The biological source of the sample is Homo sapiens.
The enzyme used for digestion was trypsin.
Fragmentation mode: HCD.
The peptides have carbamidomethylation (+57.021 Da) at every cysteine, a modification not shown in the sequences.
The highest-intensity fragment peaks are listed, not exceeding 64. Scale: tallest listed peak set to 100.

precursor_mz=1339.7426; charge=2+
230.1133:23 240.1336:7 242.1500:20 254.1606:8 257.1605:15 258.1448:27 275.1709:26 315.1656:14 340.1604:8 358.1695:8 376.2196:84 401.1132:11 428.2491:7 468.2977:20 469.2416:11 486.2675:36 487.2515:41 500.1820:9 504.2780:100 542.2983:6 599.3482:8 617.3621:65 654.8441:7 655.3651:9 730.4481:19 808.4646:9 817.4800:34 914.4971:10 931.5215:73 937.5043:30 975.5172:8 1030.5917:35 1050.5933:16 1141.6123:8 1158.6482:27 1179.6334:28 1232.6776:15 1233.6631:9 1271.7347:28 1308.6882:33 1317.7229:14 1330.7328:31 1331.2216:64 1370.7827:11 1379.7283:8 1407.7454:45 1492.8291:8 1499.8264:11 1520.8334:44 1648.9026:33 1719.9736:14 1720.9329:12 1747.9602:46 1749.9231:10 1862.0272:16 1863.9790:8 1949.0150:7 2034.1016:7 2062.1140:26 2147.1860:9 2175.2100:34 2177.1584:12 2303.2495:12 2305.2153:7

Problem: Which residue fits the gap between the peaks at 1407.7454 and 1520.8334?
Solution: The separation is 113.0880, consistent with leucine or isoleucine (L/I) at residue mass 113.0841.

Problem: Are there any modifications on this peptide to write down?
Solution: No, nothing to report.

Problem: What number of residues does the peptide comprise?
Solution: 24 residues.

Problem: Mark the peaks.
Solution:
275.1709 → y2 +QK
376.2196 → y3 +T
504.2780 → y4 +Q
617.3621 → y5 +I
730.4481 → y6 +L
817.4800 → y7 +S
931.5215 → y8 +N
1030.5917 → y9 +V
1158.6482 → y10 +Q
1271.7347 → y11 +L
1370.7827 → y12 +V
1499.8264 → y13 +E
1232.6776 → y22++
468.2977 → b4
808.4646 → b8
937.5043 → b9 +E
1050.5933 → b10 +L
1179.6334 → b11 +E
1308.6882 → b12 +E
654.8441 → b12++
1407.7454 → b13 +V
1520.8334 → b14 +L
1648.9026 → b15 +Q
1747.9602 → b16 +V
1862.0272 → b17 +N
1949.0150 → b18 +S
2062.1140 → b19 +L
2175.2100 → b20 +I
2303.2495 → b21 +Q
257.1605 → y2-H2O
258.1448 → y2-NH3
486.2675 → y4-H2O
487.2515 → y4-NH3
599.3482 → y5-H2O
914.4971 → y8-NH3
1141.6123 → y10-NH3
1492.8291 → a14
1719.9736 → a16
1330.7328 → prec-H2O++
1331.2216 → prec-NH3++
230.1133 → int(QT)
242.1500 → int(LQ)
254.1606 → int(PR)
315.1656 → int(NSL)
340.1604 → int(QTQ-H2O)
358.1695 → int(QTQ)
428.2491 → int(NSLI)

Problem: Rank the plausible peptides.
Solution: LTPRPTAAELEEVLQVNSLIQTQK [99%]

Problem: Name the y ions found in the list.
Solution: y2, y3, y4, y5, y6, y7, y8, y9, y10, y11, y12, y13 and y22.

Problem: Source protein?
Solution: Extended synaptotagmin-1 (ESYT1, Q9BSJ8), residues 768 to 791.

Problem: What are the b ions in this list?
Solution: b4, b8, b9, b10, b11, b12, b13, b14, b15, b16, b17, b18, b19, b20 and b21.

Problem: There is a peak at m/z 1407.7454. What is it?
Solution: That peak, m/z 1407.7454, is b13: the first 13 residues (LTPRPTAAELEEV), charge 1+.